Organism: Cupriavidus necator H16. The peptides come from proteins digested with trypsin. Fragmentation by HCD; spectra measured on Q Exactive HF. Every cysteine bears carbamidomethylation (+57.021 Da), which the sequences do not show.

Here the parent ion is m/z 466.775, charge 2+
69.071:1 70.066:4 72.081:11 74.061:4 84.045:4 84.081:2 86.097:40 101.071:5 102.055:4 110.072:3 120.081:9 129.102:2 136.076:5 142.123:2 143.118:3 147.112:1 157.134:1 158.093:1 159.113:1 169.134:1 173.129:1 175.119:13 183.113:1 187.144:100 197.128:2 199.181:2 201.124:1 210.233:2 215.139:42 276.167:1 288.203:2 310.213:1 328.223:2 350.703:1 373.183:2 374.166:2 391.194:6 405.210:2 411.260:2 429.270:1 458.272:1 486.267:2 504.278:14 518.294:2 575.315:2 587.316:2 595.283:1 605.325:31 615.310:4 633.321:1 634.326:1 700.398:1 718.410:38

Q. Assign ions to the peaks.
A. 175.119: y1 +R, 391.194: y3 +TD, 504.278: y4 +I, 605.325: y5 +T, 718.410: y6 +I, 215.139: b2 +TI, 328.223: b3 +I, 429.270: b4 +T, 158.093: y1-NH3, 373.183: y3-H2O, 374.166: y3-NH3, 486.267: y4-H2O, 587.316: y5-H2O, 700.398: y6-H2O, 350.703: y6-H2O 2+, 197.128: b2-H2O, 310.213: b3-H2O, 411.260: b4-H2O, 74.061: a1, 187.144: a2, 86.097: L/I immonium

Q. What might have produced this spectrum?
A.
1) TIITITDR 99%

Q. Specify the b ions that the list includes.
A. b2, b3 and b4.